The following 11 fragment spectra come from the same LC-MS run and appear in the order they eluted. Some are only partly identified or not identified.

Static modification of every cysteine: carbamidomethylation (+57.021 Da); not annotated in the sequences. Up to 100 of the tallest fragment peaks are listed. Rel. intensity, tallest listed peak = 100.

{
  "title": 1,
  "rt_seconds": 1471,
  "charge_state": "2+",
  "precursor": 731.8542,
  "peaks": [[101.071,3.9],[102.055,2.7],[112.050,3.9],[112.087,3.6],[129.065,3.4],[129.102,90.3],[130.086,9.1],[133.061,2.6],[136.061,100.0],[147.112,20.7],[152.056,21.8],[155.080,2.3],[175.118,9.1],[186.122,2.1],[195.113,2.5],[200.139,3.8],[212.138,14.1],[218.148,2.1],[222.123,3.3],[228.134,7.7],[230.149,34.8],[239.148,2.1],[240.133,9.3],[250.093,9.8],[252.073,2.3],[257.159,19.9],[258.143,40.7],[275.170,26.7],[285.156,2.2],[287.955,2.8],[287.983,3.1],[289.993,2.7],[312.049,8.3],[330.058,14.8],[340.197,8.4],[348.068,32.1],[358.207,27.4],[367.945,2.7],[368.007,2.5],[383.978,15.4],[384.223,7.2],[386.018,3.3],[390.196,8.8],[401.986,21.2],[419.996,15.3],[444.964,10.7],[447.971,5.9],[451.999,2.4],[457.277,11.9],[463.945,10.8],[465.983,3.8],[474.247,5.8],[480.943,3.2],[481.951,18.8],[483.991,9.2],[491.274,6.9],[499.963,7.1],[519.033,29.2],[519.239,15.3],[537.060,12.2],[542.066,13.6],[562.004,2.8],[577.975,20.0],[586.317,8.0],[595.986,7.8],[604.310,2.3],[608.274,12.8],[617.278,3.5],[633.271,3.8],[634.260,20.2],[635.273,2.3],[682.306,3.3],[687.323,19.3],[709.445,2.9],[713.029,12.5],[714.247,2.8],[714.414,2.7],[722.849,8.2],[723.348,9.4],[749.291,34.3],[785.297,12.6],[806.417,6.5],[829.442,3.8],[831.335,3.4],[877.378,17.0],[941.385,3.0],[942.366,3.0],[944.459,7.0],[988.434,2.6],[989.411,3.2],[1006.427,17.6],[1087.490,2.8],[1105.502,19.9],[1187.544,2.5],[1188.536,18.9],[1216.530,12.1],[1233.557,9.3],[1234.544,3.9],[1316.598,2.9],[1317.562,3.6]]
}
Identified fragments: immonium Q 101.071, immonium E 102.055, y1-H2O 129.102, y1-NH3 130.086, y1 147.112, b2-H2O 212.138, b2 230.149, y2-H2O 257.159, y2-NH3 258.143, y2 275.170, b3-H2O 340.197, b3 358.207, y3 390.196, b4 457.277, y4 519.239, b5 586.317, y10-H2O++ 608.274, y10++ 617.278, y5 634.260, b6 714.414, prec-H2O++ 722.849, prec-NH3++ 723.348, y6 749.291, b7 829.442, y7 877.378, b8 944.459, y8-NH3 989.411, y8 1006.427, y9-H2O 1087.490, y9 1105.502, b10 1188.536, y10-NH3 1216.530, y10 1233.557, b11 1316.598
Putative IDs:
#1 TKQVEKN(deam)DEDQK: 99%
Mods: deamidation on N7; Formula: C59H99N17O26

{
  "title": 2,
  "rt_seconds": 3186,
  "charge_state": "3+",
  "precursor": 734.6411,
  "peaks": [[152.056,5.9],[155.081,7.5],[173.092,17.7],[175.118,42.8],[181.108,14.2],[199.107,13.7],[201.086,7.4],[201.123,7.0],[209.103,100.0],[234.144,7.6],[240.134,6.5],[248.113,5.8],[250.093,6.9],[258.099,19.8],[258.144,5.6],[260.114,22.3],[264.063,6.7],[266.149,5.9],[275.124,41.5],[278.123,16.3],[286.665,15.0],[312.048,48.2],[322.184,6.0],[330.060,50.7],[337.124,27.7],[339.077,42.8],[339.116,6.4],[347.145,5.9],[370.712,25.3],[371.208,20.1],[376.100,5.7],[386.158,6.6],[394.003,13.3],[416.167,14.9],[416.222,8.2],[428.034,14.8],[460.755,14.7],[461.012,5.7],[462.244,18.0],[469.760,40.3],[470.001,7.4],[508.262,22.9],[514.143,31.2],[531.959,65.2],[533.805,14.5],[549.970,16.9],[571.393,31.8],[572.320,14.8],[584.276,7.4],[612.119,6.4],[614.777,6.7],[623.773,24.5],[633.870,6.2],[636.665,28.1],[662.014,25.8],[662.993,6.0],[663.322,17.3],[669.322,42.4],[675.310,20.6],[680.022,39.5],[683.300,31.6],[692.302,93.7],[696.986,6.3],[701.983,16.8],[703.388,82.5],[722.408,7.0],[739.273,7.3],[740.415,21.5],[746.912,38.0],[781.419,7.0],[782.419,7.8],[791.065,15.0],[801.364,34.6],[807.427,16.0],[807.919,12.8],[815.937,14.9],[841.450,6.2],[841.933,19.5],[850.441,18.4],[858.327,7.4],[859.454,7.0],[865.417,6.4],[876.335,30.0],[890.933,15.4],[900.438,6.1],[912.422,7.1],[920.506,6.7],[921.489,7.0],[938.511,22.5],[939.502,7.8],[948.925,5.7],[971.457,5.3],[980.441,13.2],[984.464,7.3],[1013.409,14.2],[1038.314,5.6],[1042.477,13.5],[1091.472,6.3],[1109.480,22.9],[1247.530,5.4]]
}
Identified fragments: y1 175.118, a2 181.108, b2 209.103, internal-PAP 266.149, b3-H3PO4 278.123, y5++ 286.665, y6++ 322.184, y7++ 370.712, b3 376.100, y9-H2O++ 460.755, y9++ 469.760, y10++ 533.805, y5 572.320, b5-H3PO4 612.119, y12++ 633.870, prec-H3PO4+++ 701.983, y7-H2O 722.408, y7 740.415, y14++ 746.912, y15-H3PO4++ 781.419, y8 841.450, y9-H2O 920.506, y9-NH3 921.489, y9 938.511
Putative IDs:
#1 HAS(ph)S(ph)S(ph)PESLKPTPAPGSRR: 99%
Mods: phosphorylation on S3, phosphorylation on S4 and phosphorylation on S5; Formula: C82H139N28O37P3; Species: Rattus norvegicus

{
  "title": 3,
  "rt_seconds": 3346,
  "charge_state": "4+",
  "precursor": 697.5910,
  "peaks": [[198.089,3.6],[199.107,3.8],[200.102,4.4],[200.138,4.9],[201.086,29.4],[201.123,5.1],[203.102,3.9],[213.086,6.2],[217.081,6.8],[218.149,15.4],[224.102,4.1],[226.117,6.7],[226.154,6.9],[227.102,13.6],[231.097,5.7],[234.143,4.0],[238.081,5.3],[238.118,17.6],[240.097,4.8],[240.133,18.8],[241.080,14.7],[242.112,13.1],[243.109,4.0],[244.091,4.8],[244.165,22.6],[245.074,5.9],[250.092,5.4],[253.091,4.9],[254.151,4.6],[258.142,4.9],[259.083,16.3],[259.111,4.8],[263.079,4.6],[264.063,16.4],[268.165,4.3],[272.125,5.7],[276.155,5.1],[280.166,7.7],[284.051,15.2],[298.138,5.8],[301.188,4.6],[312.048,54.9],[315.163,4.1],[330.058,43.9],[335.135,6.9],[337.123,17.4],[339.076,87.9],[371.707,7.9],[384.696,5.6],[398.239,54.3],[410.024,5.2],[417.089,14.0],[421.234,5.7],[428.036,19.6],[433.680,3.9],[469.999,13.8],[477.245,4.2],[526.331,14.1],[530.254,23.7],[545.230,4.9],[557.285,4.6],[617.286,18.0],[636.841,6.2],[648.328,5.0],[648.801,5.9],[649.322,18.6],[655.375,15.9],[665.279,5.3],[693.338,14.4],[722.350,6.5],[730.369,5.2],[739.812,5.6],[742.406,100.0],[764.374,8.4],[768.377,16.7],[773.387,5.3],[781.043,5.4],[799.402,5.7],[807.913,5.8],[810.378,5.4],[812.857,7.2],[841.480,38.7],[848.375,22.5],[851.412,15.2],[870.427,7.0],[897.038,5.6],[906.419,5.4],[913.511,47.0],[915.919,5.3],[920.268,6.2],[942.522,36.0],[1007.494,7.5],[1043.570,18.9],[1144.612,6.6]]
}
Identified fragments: internal-AGA 200.102, internal-SGP-H2O 224.102, y2-H2O 226.154, internal-SGP 242.112, y2 244.165, internal-PSS 272.125, y3 301.188, y7++ 371.707, y4 398.239, y5 526.331, y13++ 636.841, y6 655.375, y7 742.406, y17-NH3++ 799.402, y17++ 807.913, b17-H2O++ 812.857, y8 841.480, y9 942.522, y10 1043.570, y11 1144.612
Putative IDs:
#1 EGS(ph)PLHKQASGPSSAGATTTVSEKPGPK with an M+1 precursor: 75%
#2 EGSPLHKQAS(ph)GPSSAGATTTVSEKPGPK with an M+1 precursor: 10%
Positional isomers that this scan does not fully resolve.
Species: Rattus norvegicus

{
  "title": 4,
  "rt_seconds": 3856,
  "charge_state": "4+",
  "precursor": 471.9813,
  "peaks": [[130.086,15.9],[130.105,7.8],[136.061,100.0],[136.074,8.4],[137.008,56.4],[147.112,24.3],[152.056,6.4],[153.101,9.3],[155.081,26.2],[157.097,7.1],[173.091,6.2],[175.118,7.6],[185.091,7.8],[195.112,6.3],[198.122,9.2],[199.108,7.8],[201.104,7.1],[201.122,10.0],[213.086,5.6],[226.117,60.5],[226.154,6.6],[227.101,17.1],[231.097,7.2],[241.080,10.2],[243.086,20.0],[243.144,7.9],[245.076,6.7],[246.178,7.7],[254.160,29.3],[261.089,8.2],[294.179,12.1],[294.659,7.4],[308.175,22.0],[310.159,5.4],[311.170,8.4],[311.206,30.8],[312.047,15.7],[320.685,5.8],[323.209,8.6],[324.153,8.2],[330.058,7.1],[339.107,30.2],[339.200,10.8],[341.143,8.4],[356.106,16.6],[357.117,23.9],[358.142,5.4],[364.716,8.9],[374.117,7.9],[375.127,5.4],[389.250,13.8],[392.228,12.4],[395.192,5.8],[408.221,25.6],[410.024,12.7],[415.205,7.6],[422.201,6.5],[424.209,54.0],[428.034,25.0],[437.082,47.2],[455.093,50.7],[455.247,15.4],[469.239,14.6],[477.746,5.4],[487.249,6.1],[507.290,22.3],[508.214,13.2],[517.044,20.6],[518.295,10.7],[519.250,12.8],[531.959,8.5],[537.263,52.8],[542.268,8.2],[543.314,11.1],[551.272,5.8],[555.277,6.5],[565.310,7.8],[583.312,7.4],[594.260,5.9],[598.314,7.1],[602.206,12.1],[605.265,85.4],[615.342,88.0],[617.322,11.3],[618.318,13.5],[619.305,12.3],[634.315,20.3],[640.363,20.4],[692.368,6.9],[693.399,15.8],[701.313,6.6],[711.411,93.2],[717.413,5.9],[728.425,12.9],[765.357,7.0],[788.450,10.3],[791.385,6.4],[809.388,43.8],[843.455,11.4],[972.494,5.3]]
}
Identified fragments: y1-NH3 130.086, y1 147.112, a2 173.091, y5++ 308.175, b3-H2O 311.170, internal-PEP 324.153, internal-PEN 341.143, internal-EED-H2O 356.106, internal-EPM 358.142, y6++ 364.716, internal-EED 374.117, y3 389.250, b4-H2O 408.221, internal-PENK 469.239, y8-H2O++ 477.746, y4 518.295, y13+++ 519.250, b5-H2O 537.263, y9-H2O++ 542.268, y9++ 551.272, b5 555.277, y5-NH3 598.314, internal-PMEED 602.206, y5 615.342, b6-H2O 634.315, y6 728.425, b7-H2O 765.357, y7 843.455, y8 972.494
Putative IDs:
#1 EAKPEPMEEDLPENKK with an M+1 precursor: 99%
Mods: none; Formula: C80H130N20O30S; Species: Rattus norvegicus

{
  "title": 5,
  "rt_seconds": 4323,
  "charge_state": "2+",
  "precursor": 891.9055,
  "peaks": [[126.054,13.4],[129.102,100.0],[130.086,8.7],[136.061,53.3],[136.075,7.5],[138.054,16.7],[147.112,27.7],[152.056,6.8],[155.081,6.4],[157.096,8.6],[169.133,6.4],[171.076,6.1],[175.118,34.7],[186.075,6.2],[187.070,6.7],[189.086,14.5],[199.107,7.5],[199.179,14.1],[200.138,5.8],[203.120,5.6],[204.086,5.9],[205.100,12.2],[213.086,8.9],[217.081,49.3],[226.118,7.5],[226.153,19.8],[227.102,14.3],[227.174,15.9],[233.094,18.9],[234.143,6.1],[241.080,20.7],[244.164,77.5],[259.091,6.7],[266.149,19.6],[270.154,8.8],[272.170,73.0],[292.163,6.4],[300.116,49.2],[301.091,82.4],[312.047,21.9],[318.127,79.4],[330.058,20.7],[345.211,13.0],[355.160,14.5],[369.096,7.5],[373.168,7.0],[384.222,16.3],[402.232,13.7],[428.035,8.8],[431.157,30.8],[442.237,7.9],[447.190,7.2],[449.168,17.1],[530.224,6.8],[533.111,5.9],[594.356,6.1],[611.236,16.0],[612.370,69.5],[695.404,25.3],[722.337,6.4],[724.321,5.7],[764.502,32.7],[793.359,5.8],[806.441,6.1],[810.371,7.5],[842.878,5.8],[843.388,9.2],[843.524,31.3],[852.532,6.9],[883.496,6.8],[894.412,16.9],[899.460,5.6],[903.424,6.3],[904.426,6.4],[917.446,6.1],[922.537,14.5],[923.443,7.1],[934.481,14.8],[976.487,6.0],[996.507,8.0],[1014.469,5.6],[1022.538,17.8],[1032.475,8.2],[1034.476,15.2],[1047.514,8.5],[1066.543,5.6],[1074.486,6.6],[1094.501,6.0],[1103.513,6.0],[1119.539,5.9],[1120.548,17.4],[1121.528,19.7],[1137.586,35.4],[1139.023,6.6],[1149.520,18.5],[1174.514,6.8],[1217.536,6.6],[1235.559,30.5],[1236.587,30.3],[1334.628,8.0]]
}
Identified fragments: y1-H2O 129.102, y1-NH3 130.086, y1 147.112, a2 189.086, b2 217.081, y2-H2O 226.153, y2 244.164, b3-H2O 300.116, b3 318.127, y3 345.211, y4-H2O 384.222, y4 402.232, b4-H2O 431.157, internal-TMVN(deam) 447.190, b4 449.168, b5-H2O 530.224, y6-H2O 594.356, y6 612.370, y7-H3PO4 695.404, y8-H2O 903.424, y8-H2O isotope 904.426, y9-NH3 1032.475, y10-NH3 1103.513, y11-H3PO4 1137.586, y11 1235.559, y12 1334.628
Putative IDs:
#1 SETMVN(deam)AQQT(ph)PLGTPK: 75%
#2 SETMVNAQ(deam)QT(ph)PLGTPK: 10%
Species: Rattus norvegicus

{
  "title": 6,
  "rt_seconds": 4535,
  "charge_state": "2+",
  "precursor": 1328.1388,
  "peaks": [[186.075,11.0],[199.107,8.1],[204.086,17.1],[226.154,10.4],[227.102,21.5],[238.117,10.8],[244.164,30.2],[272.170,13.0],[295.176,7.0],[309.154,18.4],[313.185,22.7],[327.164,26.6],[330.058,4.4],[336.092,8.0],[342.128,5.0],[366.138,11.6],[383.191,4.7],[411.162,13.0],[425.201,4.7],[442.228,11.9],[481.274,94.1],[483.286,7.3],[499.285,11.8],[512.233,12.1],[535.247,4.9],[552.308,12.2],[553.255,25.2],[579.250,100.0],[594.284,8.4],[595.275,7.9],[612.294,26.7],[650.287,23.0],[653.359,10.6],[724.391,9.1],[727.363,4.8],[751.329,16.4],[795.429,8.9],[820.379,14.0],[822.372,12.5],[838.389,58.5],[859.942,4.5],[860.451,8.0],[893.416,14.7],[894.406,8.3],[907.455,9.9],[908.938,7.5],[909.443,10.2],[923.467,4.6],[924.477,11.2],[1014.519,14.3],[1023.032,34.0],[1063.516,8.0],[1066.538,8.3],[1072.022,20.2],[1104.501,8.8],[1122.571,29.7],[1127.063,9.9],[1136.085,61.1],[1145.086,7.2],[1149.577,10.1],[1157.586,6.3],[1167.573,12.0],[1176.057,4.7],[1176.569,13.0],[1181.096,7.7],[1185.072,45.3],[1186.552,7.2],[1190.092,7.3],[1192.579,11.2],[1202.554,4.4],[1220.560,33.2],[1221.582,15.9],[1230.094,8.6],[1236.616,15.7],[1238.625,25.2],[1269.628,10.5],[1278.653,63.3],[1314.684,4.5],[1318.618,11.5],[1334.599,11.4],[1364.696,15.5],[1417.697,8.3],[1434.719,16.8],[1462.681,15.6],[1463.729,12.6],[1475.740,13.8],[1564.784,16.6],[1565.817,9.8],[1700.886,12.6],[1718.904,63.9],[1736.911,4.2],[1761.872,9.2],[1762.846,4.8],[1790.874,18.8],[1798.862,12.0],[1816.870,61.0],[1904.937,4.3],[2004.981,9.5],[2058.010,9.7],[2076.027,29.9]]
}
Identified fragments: internal-PT 199.107, y2-H2O 226.154, internal-PE 227.102, y2 244.164, internal-PTQ-H2O 309.154, y3-H3PO4 313.185, internal-PTQ 327.164, internal-PAS(ph) 336.092, internal-DPE 342.128, b4 383.191, y3 411.162, internal-PEPT 425.201, y5-H3PO4 481.274, b5 512.233, y6-H3PO4 552.308, internal-PEPTQ 553.255, y5 579.250, y6 650.287, y7-H3PO4 653.359, y8-H3PO4 724.391, y7 751.329, y9-H3PO4 795.429, b8-H2O 820.379, y8 822.372, b8 838.389, y18-H3PO4++ 859.942, y18-H3PO4++ isotope 860.451, y9 893.416, y18++ 908.938, y18++ isotope 909.443, y10-H3PO4 924.477, y21-H3PO4++ 1023.032, y21-NH3++ 1063.516, y21++ 1072.022, b23++ 1122.571, y23-H3PO4++ 1136.085, y23-H2O++ 1176.057, y23-NH3++ 1176.569, y23++ 1185.072, b12 1192.579, y12-H2O 1202.554, y12 1220.560, y13-H3PO4 1236.616, prec-H3PO4++ 1278.653, prec-H2O++ 1318.618, y13 1334.599, y14-H3PO4 1364.696, b14-NH3 1417.697, b14 1434.719, y14 1462.681, y18-H3PO4 1718.904, b17 1761.872, y18-H2O 1798.862, y18 1816.870, b20 2004.981, b21-H2O 2058.010, b21 2076.027
Putative IDs:
#1 GLDPEPTQPGTVKNPTEAATAPAS(ph)PK with an M+1 precursor: 99%
Mods: phosphorylation on S24; Formula: C111H181N30O43P; Species: Rattus norvegicus

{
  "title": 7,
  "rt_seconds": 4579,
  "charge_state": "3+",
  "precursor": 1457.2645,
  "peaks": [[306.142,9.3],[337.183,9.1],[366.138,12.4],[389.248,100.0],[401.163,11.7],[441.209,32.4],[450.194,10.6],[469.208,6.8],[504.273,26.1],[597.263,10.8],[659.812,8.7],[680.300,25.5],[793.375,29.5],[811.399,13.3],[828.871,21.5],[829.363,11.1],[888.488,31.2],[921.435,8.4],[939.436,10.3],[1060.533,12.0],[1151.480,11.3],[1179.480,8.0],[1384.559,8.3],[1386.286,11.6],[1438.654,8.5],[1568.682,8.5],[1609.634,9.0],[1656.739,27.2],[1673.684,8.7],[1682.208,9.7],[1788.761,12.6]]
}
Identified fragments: no ion series assigned
Putative IDs: unassigned

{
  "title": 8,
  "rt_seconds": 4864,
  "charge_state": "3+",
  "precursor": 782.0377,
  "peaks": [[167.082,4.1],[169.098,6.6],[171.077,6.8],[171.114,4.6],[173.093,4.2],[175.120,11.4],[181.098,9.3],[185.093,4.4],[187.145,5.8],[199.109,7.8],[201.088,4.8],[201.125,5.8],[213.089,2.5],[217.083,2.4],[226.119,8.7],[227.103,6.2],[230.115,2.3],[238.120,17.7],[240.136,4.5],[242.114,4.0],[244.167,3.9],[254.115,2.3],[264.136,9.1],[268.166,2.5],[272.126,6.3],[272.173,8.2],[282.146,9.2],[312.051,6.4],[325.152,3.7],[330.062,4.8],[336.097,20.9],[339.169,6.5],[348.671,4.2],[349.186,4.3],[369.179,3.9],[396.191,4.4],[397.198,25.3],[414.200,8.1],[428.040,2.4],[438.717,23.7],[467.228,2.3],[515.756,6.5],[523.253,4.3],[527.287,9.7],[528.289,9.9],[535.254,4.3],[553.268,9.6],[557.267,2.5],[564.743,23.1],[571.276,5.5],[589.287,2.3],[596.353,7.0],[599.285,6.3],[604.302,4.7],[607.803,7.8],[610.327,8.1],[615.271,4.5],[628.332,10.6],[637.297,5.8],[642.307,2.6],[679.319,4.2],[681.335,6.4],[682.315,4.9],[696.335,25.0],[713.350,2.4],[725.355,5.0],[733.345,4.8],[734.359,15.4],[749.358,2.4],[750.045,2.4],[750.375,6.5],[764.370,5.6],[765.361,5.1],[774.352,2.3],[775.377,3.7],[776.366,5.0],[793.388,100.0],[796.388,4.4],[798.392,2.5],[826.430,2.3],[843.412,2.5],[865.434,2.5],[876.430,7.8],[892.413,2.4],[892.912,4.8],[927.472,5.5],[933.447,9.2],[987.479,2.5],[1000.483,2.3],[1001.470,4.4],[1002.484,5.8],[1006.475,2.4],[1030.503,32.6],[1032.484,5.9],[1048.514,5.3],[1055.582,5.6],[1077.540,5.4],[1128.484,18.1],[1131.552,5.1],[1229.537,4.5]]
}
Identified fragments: internal-PS-H2O 167.082, b2-H2O 171.077, internal-TP-CO 171.114, internal-TA 173.093, y1 175.120, internal-TP-H2O 181.098, internal-PS 185.093, internal-TP 199.109, internal-PGS 242.114, internal-PPS-H2O 264.136, b3-H2O 272.126, internal-PPS 282.146, internal-PGT(ph) 336.097, y6++ 348.671, y3 349.186, b4-H2O 369.179, y7++ 397.198, internal-PGSTA 414.200, y8-H3PO4++ 438.717, y9-H3PO4++ 467.228, y10-H3PO4++ 515.756, internal-PGSTAI 527.287, y10++ 564.743, b6-H2O 571.276, b6 589.287, y5 599.285, y11++ 615.271, y6-NH3 679.319, y6 696.335, b8-H2O 725.355, y7-H2O 775.377, prec-NH3+++ 776.366, y7 793.388, y8-H3PO4 876.430, y9-H3PO4 933.447, b11 1002.484, y10-H3PO4 1030.503, y10 1128.484, y11-H3PO4 1131.552, y11 1229.537
Putative IDs:
#1 TSTPTTPGSTAITPGT(ph)PPSYSSR: 90%
Mods: phosphorylation on T16; Formula: C96H155N26O40P; Specificity: one end was not made by the enzyme

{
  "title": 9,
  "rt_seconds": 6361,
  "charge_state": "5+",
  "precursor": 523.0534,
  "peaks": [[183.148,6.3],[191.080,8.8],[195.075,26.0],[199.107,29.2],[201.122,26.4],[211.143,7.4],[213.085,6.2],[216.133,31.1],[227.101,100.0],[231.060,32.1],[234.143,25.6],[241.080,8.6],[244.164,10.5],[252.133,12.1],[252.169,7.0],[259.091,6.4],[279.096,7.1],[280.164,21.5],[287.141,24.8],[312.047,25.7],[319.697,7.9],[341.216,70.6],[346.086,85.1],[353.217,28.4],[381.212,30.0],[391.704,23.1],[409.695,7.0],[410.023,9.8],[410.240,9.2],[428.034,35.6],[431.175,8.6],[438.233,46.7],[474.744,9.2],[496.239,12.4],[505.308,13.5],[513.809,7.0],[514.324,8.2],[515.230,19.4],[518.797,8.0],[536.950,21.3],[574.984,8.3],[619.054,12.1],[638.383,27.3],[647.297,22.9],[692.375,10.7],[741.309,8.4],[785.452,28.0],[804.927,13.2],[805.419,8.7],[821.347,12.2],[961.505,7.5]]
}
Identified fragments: y2-H2O 216.133, b2 231.060, y2 234.143, b3 346.086, y3 381.212, y4 496.239, y14+++ 536.950, y14++ 804.927, y9 961.505
Putative IDs:
#1 DDDIEEGDLPEHKRPSAPIDFSK with an M+1 precursor: 90%
Mods: none; Formula: C112H172N30O42; Species: Rattus norvegicus

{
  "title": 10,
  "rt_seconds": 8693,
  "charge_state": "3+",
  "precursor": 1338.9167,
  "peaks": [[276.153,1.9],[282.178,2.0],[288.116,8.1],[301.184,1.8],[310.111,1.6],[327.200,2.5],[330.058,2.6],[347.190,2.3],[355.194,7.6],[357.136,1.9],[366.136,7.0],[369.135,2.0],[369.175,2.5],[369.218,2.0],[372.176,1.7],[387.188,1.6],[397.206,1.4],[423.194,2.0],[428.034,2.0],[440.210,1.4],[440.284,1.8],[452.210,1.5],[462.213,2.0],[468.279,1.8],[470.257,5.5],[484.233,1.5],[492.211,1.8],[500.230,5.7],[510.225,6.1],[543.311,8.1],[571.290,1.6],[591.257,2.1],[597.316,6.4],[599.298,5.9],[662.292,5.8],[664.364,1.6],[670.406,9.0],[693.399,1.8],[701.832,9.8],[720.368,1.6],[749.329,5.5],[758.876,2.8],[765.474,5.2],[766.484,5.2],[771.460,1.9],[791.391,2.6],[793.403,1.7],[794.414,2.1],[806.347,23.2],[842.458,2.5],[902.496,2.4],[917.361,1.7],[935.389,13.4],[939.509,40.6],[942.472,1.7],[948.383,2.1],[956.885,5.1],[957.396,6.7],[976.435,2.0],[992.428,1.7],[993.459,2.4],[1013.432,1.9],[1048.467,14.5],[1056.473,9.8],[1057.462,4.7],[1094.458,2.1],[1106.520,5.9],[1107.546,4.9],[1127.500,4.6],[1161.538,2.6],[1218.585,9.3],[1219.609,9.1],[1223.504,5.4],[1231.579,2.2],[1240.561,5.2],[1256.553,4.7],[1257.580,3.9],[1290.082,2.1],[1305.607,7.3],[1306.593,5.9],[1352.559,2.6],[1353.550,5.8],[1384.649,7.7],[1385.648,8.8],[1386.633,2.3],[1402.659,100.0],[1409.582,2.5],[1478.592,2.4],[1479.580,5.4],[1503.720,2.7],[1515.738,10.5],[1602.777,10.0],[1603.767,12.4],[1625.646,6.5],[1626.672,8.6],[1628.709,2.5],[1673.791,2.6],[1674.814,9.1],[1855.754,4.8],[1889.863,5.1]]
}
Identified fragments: y2 276.153, internal-TEG 288.116, y3 347.190, internal-LPSG 355.194, b3 372.176, y4 462.213, internal-PSGLL 468.279, b4 500.230, y5 591.257, internal-PSGLLE 597.316, b5 599.298, y6 662.292, y14++ 701.832, y7 749.329, y8 806.347, y9 935.389, b17-H3PO4++ 956.885, b8 957.396, y20-NH3++ 993.459, b18-H3PO4++ 1013.432, y10 1048.467, b9 1094.458, y11 1161.538, y12 1218.585, b10 1223.504, y13 1305.607, b11 1352.559, y14-H2O 1384.649, y14-NH3 1385.648, y14 1402.659, b12 1409.582, b13-H3PO4 1478.592, y15 1515.738, y16 1602.777, y16 isotope 1603.767, b14-H3PO4 1625.646, y17 1673.791, b16-H3PO4 1855.754, y19 1889.863
Putative IDs:
#1 LEEQVQDDHEEGS(ph)FTEGLSEASLPSGLLEGSAEDAEK with an M+2 precursor: 85%
#2 LEEQVQDDHEEGSFT(ph)EGLSEASLPSGLLEGSAEDAEK with an M+2 precursor: 15%
Positional isomers that this scan does not fully resolve.
Mods: phosphorylation on S13; Formula: C164H255N42O73P; Species: Rattus norvegicus

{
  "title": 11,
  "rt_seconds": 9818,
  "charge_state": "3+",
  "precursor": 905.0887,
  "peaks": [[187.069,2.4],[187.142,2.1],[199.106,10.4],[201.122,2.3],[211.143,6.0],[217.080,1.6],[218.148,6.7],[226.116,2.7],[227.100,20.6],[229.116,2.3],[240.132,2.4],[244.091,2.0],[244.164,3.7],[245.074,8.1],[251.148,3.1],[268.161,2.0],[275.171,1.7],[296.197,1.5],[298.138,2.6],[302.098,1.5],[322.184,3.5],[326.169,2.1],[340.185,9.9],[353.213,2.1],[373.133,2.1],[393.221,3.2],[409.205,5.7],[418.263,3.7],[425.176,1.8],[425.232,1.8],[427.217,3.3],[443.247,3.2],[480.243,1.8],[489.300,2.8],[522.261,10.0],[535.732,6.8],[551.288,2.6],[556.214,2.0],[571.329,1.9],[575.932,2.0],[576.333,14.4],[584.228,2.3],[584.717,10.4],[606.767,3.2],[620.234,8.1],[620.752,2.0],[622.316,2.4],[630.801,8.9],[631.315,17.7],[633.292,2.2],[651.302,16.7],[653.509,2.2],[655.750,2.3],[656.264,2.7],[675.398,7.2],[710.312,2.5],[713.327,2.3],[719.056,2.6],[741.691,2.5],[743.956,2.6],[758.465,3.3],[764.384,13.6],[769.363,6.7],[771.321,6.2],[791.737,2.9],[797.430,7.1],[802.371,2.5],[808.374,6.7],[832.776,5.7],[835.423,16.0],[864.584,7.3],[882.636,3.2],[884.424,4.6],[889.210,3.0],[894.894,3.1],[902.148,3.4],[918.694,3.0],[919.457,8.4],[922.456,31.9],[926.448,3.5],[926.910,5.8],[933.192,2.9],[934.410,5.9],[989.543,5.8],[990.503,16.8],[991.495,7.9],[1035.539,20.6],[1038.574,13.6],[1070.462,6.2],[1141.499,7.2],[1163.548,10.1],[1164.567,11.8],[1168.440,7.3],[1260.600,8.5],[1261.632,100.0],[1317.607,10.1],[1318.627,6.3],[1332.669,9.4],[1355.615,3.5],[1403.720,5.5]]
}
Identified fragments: internal-EG 187.069, internal-PE-CO 199.106, b2 201.122, internal-N(deam)E-CO 217.080, internal-PE 227.100, internal-AAP 240.132, internal-GAN(deam) 244.091, internal-N(deam)E 245.074, b3-H2O 296.197, internal-APE 298.138, internal-N(deam)EG 302.098, y2 322.184, internal-PEL 340.185, internal-EGAN(deam) 373.133, y3 393.221, b4-H2O 425.232, internal-PELS 427.217, b4 443.247, y4 522.261, y11-H2O++ 622.316, y11++ 631.315, y5-H2O 633.292, y5 651.302, y6 764.384, b8-H3PO4 769.363, y7 835.423, y8 922.456, y9 1035.539, b11-H3PO4 1070.462, b12-H3PO4 1141.499, b11 1168.440, y11 1261.632, y12 1332.669
Putative IDs:
#1 LSLES(ph)EGAN(deam)EGAAAAPELSALEEAFR: 90%
Mods: phosphorylation on S5 and deamidation on N9; Formula: C112H178N29O47P; Species: Rattus norvegicus

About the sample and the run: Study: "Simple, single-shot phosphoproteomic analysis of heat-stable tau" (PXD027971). Species in the dataset: Macaca mulatta and Rattus norvegicus. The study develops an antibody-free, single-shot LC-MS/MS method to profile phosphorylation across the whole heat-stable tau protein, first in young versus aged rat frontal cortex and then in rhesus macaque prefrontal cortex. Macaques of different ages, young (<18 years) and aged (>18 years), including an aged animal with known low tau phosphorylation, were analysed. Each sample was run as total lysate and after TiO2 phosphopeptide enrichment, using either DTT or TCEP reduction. Cleaved with trypsin. Data were collected on Q Exactive.